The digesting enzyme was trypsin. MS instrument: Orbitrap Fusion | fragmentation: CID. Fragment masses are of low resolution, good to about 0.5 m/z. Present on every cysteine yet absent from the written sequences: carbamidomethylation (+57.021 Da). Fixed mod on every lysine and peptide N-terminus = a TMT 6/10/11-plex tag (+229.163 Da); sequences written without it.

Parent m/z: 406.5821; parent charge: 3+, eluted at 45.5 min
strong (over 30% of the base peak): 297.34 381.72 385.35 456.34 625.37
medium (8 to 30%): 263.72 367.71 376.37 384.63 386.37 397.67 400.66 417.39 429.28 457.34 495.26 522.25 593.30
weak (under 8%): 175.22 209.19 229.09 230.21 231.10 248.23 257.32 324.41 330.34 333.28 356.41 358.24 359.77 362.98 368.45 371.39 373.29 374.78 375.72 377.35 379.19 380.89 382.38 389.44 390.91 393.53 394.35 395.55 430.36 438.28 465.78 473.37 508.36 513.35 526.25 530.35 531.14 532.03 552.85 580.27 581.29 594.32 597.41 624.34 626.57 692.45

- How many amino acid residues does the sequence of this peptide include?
  9 amino acid residues.

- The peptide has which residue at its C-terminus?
  Arginine, R.

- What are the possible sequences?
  {"QAPVHAPIR": "very strong"}

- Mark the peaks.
  y3 = 385.35, b5^2 = 381.72, y5^2 = 297.34, y4 = 456.34, b4 = 625.37, b2 = 429.28, y5 = 593.30, parent-18^3 = 400.66, b6^2 = 417.39, b8^2 = 522.25, y3 M+1 = 386.37, y4 M+1 = 457.34, y1 = 175.22, b2 M+1 = 430.36, y5 M+1 = 594.32, b1 = 358.24, b3 = 526.25, y6 = 692.45

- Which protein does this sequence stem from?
  glycine dehydrogenase (aminomethyl-transferring) (B0F466), residues 480 to 488; it is shared, with other genes numbering 1.

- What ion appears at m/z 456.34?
  m/z 456.34 corresponds to y4, i.e. the last 4 residues (APIR), charge 1+.